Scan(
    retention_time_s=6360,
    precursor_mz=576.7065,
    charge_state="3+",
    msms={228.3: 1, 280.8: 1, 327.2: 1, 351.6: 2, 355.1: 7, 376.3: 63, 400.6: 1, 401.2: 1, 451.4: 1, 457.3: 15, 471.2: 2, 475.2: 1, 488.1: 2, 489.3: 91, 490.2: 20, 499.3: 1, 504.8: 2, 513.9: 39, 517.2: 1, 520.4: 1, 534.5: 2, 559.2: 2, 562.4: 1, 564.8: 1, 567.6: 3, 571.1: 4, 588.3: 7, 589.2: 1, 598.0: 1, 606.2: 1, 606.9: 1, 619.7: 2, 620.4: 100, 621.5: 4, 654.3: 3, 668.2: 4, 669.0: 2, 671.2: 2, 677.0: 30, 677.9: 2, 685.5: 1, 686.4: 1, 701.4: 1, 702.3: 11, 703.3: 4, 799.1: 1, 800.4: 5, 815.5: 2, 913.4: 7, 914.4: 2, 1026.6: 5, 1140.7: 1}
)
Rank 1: [TMT6plex]-TVLQELINVLK[TMT6plex]
Confidence: firm
Modifications: a TMT 6/10/11-plex tag on the N-terminus and a TMT 6/10/11-plex tag on K11; Molecular formula: C74[13C]8H144N16[15N]2O21; Error: +0.8 ppm; Explained intensity: 87%; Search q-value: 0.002; From protein: Kinesin-like protein KIF11 (KIF11, P52732); Organism: Homo sapiens; Stretches of unproven order: T1-E5
Ion assignments: 376.3 [y1 +K[TMT6plex]] | 489.3 [y2 +L] | 588.3 [y3 +V] | 702.3 [y4 +N] | 351.6 [y4++] | 800.4 [b5] | 913.4 [b6 +L] | 457.3 [b6++] | 1026.6 [b7 +I] | 513.9 [b7++] | 620.4 [b9++ +NV] | 677.0 [b10++ +L] | 654.3 [b4-NH3] | 504.8 [b7-H2O++] | 490.2 [y2 isotope] | 589.2 [y3 isotope] | 703.3 [y4 isotope] | 914.4 [b6 isotope]

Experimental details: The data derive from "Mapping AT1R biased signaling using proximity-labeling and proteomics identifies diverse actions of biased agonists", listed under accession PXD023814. Species of origin: Homo sapiens. Sample details: material: cells (streptavidin-enriched proximity-labeled proteins); genotype: doxycycline-inducible AT1R-APEX overexpression; extract: biotin-streptavidin enrichment; method: TMT multiplexed labeling, Orbitrap. The proteins had been digested by trypsin. Spectra were acquired by CID fragmentation. Fragment m/z values are accurate only to about 0.5.